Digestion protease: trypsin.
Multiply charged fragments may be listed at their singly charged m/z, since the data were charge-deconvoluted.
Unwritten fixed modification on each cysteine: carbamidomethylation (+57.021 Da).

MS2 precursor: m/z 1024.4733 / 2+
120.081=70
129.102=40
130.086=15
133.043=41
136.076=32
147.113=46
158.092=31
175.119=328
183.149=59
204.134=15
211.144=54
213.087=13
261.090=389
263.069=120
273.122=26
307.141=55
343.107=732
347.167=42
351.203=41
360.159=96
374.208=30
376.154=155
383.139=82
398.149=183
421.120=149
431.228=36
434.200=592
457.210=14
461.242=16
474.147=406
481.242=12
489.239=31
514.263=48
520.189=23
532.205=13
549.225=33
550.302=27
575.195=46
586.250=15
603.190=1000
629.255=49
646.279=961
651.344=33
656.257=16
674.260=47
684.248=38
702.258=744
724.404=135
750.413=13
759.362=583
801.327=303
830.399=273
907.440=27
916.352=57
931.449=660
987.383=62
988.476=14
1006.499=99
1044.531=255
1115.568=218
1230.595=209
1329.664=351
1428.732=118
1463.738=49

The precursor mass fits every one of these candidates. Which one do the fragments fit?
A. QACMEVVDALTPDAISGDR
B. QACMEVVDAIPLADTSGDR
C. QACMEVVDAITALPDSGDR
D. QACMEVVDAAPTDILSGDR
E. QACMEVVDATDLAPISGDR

The answer is QACMEVVDAITALPDSGDR, option C. Series b and y, matched ions: 10 for A, 9 for B, 13 for C, 8 for D and 8 for E.

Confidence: high
Marked peaks: 175.119 -> y1, 347.167 -> y3, 434.200 -> y4, 549.225 -> y5, 646.279 -> y6, 759.362 -> y7, 830.399 -> y8, 931.449 -> y9, 1044.531 -> y10, 1115.568 -> y11, 1230.595 -> y12, 1329.664 -> y13, 1428.732 -> y14, 158.092 -> y1-NH3, 273.122 -> y2-NH3, 532.205 -> y5-NH3, 629.255 -> y6-NH3, 343.107 -> b3-NH3, 474.147 -> b4-NH3, 603.190 -> b5-NH3, 702.258 -> b6-NH3, 801.327 -> b7-NH3, 916.352 -> b8-NH3, 987.383 -> b9-NH3, 183.149 -> internal LP-CO, 211.144 -> internal LP, 213.087 -> internal PD, 261.090 -> internal ME, 360.159 -> internal MEV, 421.120 -> internal CME, 520.189 -> internal CMEV, 133.043 -> imm C(cam)